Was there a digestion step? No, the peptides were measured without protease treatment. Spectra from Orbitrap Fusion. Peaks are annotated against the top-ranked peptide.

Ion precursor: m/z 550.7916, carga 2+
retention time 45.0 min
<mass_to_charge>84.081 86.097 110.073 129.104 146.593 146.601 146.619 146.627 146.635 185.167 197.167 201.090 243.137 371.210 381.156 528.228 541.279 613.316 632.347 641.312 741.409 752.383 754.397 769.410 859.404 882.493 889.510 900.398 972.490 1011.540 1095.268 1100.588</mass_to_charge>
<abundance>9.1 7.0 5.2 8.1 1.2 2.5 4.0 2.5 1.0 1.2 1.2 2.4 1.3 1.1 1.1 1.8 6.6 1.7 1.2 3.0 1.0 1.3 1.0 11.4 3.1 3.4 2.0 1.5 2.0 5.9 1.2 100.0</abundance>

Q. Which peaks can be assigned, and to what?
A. 859.404 is y7 | 972.490 is y8 | 632.347 is b5 | 769.410 is b6 | 882.493 is b7 | 1011.540 is b8 | 201.090 is y2-H2O | 752.383 is b6-NH3 | 741.409 is a6 | 1100.588 is prec | 381.156 is internal NEH | 528.228 is internal FNEH | 84.081 is immonium K-NH3 | 86.097 is immonium L/I | 110.073 is immonium H

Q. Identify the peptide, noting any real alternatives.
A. KLFNEHIEA
ID confidence: very high
Alternative assignments: none close